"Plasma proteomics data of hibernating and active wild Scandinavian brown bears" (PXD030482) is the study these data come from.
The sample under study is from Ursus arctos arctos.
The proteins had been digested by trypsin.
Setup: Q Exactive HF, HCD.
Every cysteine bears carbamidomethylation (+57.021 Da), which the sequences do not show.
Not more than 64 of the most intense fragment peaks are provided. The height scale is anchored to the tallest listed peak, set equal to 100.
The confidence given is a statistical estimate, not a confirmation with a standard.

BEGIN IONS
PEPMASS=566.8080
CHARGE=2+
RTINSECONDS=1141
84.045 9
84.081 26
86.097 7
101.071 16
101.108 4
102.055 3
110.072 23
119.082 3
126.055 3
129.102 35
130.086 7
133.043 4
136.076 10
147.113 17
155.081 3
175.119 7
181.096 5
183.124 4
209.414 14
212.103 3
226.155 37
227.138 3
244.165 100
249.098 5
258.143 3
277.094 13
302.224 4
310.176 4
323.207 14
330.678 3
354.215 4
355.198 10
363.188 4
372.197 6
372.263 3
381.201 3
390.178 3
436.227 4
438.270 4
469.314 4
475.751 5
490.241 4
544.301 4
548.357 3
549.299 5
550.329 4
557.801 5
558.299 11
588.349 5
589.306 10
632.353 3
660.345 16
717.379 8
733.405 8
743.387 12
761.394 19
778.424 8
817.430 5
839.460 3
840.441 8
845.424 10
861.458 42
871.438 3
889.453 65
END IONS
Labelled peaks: 147.113 [y_1+] | 244.165 [y_2+] | 475.751 [y_9++] | 183.124 [b_1+] | 490.241 [b_4+] | 589.306 [b_5+] | 660.345 [b_6+] | 330.678 [b_6++] | 761.394 [b_7+] | 381.201 [b_7++] | 889.453 [b_8+] | 129.102 [y_1-H2O+] | 130.086 [y_1-NH3+] | 226.155 [y_2-H2O+] | 227.138 [y_2-NH3+] | 354.215 [y_3-H2O+] | 355.198 [y_3-NH3+] | 743.387 [b_7-H2O+] | 372.197 [b_7-H2O++] | 871.438 [b_8-H2O+] | 436.227 [b_8-H2O++] | 632.353 [a_6+] | 861.458 [a_8+] | 557.801 [precursor-H2O++] | 558.299 [precursor-NH3++] | 258.143 [int SVA] | 84.045 [Imm-Q-NH3] | 84.081 [Imm-K-NH3] | 101.071 [Imm-Q] | 101.108 [Imm-K] | 136.076 [Imm-Y]
Interpretation: [Delta:H(2)C(2)]-RGYSVATQPK 70%
Precursor neutral mass: 1131.601 Da